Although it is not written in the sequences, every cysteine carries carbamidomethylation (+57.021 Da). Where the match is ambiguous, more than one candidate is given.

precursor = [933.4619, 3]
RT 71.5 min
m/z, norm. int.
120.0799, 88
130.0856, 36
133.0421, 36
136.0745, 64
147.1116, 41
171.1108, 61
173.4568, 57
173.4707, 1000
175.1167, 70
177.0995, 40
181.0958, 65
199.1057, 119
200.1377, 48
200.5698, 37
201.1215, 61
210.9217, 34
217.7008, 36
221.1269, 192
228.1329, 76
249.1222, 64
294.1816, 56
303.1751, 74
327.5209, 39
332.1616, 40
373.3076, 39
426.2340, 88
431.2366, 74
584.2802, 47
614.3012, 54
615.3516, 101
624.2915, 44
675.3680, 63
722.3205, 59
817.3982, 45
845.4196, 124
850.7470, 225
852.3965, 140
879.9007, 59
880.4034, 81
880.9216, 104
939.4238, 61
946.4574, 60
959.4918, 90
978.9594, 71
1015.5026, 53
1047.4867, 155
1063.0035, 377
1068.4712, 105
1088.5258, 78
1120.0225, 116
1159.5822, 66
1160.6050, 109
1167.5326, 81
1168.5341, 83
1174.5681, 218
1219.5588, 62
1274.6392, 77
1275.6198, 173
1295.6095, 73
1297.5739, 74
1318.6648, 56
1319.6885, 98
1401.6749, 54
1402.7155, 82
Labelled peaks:
1063.0035,y20++
850.7470,y24+++
221.1269,a2+
1275.6198,y24++
1047.4867,y10+
1120.0225,y21++
120.0799,imm F
426.2340,PTIN internal
978.9594,y18++
249.1222,b2+
675.3680,y6+
1219.5588,b23++
722.3205,y13++
147.1116,y1+
130.0856,y1-NH3+
133.0421,imm C(cam)
Putative IDs:
1. TFPTINPATGEIICHVAEGDKADVDK (prob. 90%)
Molecular formula: C121H192N32O42S
Error: +1.6 ppm
Intensity explained: 30%
Backbone bonds with an ion: 9 of 25
Source protein: Aldehyde dehydrogenase, mitochondrial (H4Q32_002220, A0ABQ8MNG5)
Location: 52-77
Species: Labeo rohita
Order not shown by the fragments: T1-F2, P3-I5, P7-A8, T9-I13, C14-V16, A17-D20, K21-D23, V24-D25

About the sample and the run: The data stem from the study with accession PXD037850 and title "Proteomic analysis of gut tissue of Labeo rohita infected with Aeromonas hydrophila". Sample source (organism): Labeo rohita. Recorded for this sample: material: intestine tissue; treatment: vehicle (PBS injection); time: 48 hours post infection. Enzyme: trypsin. These are HCD spectra acquired on Orbitrap Fusion.